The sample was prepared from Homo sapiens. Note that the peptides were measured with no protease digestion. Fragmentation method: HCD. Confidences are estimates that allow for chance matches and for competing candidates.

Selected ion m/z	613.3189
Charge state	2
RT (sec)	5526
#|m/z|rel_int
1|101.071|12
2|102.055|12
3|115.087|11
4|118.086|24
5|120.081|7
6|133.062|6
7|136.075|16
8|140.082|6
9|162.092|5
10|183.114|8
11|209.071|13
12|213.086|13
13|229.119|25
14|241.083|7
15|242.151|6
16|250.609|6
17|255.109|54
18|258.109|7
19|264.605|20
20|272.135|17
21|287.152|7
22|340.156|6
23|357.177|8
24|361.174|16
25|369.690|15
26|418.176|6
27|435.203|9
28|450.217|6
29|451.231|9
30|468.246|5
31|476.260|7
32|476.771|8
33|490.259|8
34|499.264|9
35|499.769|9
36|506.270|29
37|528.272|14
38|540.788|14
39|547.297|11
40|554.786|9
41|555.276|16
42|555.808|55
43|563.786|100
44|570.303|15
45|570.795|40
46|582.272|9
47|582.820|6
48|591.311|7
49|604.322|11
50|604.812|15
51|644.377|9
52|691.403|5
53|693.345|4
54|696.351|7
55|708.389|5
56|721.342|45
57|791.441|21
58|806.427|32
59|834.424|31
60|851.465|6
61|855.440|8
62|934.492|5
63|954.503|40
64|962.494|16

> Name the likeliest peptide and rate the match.
- DRYFRIQEV | confident, 99%

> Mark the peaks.
Imm-Q = 101.071 | Imm-E = 102.055 | y1 = 118.086 | Imm-F = 120.081 | Imm-Y = 136.075 | y2-H2O = 229.119 | IQ internal = 242.151 | b2-NH3 = 255.109 | QE internal = 258.109 | b2 = 272.135 | y3-H2O = 357.177 | b5-NH3(2+) = 361.174 | b5(2+) = 369.690 | b3-NH3 = 418.176 | b3 = 435.203 | b7(2+) = 490.259 | y8-NH3(2+) = 547.297 | b8(2+) = 554.786 | y8(2+) = 555.808 | b4 = 582.272 | parent-H2O(2+) = 604.322 | parent-NH3(2+) = 604.812 | y5 = 644.377 | b5-NH3 = 721.342 | y6 = 791.441 | b6-NH3 = 834.424 | b6 = 851.465 | y7 = 954.503 | b7-NH3 = 962.494

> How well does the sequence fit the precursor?
Using the theoretical m/z of 613.3198, one obtains an error of -1.5 ppm.

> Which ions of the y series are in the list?
y1, y5, y6, y7 and y8.

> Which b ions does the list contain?
b2, b3, b4, b5, b6, b7 and b8.

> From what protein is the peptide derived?
Large ribosomal subunit protein bL20m (MRPL20, Q9BYC9), residues 16 to 24.